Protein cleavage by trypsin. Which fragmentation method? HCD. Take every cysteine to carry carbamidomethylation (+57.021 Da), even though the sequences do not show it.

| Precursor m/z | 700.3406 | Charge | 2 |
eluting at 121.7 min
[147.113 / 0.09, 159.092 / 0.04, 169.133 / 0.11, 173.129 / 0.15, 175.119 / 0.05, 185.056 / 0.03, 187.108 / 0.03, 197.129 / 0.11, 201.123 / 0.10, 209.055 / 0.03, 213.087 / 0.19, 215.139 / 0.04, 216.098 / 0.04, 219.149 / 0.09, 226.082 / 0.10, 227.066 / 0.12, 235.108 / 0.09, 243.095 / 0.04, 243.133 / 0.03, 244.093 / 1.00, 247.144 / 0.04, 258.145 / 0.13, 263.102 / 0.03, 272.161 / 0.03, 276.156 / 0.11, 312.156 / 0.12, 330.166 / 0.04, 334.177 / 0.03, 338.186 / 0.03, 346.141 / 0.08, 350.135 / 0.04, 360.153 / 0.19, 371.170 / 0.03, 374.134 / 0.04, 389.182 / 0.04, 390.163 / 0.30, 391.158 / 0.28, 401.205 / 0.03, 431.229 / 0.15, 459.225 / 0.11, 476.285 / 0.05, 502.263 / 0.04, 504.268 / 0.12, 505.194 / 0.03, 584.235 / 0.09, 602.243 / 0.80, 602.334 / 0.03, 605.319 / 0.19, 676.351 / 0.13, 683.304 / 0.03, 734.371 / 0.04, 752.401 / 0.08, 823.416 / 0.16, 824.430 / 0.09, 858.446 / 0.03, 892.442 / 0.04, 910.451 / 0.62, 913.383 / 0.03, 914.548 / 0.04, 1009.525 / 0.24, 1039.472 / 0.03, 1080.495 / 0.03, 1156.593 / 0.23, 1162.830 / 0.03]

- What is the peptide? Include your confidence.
  DQFVSFATLDEK
ID confidence: 99%
Runners-up: none found

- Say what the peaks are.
  y1 147.113
internal VS 187.108
internal TL-H2O 197.129
internal TL 215.139
a2 216.098
internal FV-CO 219.149
b2-H2O 226.082
b2-NH3 227.066
internal SF 235.108
b2 244.093
internal FV 247.144
y2-H2O 258.145
y2 276.156
y6-NH3(2+) 330.166
internal FVS 334.177
b3-NH3 374.134
b3 391.158
internal ATLD 401.205
y4 504.268
y5 605.319
y6 676.351
y7 823.416
y8-H2O 892.442
y8 910.451
y9 1009.525
y10 1156.593